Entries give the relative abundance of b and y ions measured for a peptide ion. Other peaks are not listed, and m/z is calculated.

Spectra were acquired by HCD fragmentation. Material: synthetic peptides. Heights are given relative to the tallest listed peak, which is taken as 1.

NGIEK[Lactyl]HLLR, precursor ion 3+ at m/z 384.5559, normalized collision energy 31
(172.072,0.40) "b2"
(175.119,0.48) "y1"
(269.677,0.42) "y4^2+"
(285.156,0.11) "b3"
(288.203,0.47) "y2"
(369.735,0.73) "y5^2+"
(401.287,0.56) "y3"
(414.198,0.01) "b4"
(434.256,1.00) "y6^2+"
(489.274,0.01) "b8^2+"
(490.798,0.20) "y7^2+"
(519.309,0.45) "y8^2+"
(538.346,0.68) "y4"
(738.462,0.27) "y5"
(867.505,0.22) "y6"

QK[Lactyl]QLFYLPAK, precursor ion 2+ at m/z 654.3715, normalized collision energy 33
(147.113,0.27) "y1"
(218.150,0.11) "y2"
(315.203,1.00) "y3"
(329.182,0.16) "b2"
(428.287,0.16) "y4"
(457.241,0.05) "b3"
(591.350,0.16) "y5"
(717.393,0.01) "b5"
(738.419,0.16) "y6"
(851.503,0.15) "y7"
(880.456,0.02) "b6"
(979.561,0.13) "y8"
(1179.677,0.02) "y9"

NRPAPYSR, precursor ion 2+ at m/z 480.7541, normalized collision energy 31
(175.119,0.39) "y1"
(220.124,0.01) "b4^2+"
(261.637,0.02) "y4^2+"
(262.151,0.05) "y2"
(268.651,0.08) "b5^2+"
(271.151,0.52) "b2"
(297.156,0.01) "y5^2+"
(345.682,0.14) "y6^2+"
(350.182,0.01) "b6^2+"
(368.204,0.01) "b3"
(393.698,0.05) "b7^2+"
(423.733,0.04) "y7^2+"
(425.214,0.01) "y3"
(439.241,0.19) "b4"
(522.267,0.16) "y4"
(536.294,0.01) "b5"
(593.304,0.04) "y5"
(690.357,1.00) "y6"
(699.357,0.17) "b6"
(786.389,0.14) "b7"

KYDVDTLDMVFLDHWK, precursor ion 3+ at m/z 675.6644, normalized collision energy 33
(147.113,0.11) "y1"
(292.166,0.04) "b2"
(333.192,0.26) "y2"
(349.685,0.04) "y5^2+"
(407.193,0.08) "b3"
(423.219,0.18) "y6^2+"
(470.251,0.37) "y3"
(472.753,0.04) "y7^2+"
(475.727,0.02) "b8^2+"
(506.261,0.08) "b4"
(541.247,0.02) "b9^2+"
(585.278,0.30) "y4"
(621.288,0.19) "b5"
(698.362,0.40) "y5"
(722.336,0.30) "b6"
(835.420,0.10) "b7"
(845.430,1.00) "y6"
(944.499,0.29) "y7"
(950.447,0.86) "b8"
(1075.539,0.13) "y8"
(1081.487,0.38) "b9"
(1180.555,0.11) "b10"
(1190.566,0.21) "y9"
(1303.650,0.02) "y10"
(1327.624,0.02) "b11"